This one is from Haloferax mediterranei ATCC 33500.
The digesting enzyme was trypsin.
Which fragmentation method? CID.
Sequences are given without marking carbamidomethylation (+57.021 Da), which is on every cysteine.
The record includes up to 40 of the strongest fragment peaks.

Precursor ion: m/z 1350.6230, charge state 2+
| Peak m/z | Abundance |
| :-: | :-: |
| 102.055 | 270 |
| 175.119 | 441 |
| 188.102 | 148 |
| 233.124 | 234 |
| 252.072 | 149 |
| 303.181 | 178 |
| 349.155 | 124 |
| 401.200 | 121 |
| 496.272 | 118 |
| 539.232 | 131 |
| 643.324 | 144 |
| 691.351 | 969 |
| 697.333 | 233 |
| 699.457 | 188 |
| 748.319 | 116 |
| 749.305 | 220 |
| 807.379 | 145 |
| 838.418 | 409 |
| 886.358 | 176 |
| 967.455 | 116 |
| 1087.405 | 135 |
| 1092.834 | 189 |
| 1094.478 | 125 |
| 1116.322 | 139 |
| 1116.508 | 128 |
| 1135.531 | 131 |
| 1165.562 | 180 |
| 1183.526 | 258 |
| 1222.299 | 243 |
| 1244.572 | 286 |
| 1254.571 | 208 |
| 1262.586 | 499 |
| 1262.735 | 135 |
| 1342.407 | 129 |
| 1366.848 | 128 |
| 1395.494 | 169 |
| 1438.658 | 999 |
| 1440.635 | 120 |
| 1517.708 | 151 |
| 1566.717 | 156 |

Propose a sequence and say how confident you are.
  TELGIEYQEAQPSASEEFPQYQR (confidence 99%)

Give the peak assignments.
175.119: y1, 303.181: y2, 691.351: y5, 838.418: y6, 967.455: y7, 1183.526: y9, 1254.571: y10, 1438.658: y12, 1566.717: y13, 401.200: b4, 643.324: b6, 1262.586: b11, 1517.708: b14, 496.272: b5-H2O, 1116.508: b10-H2O, 1244.572: b11-H2O, 102.055: immonium E

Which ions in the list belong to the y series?
y1, y2, y5, y6, y7, y9, y10, y12 and y13.

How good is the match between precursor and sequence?
The m/z calculates to 1350.6248, so the error is -1.4 ppm.

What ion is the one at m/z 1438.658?
The peak at m/z 1438.658 comes from y12, that is, the last 12 residues (PSASEEFPQYQR), charge 1+.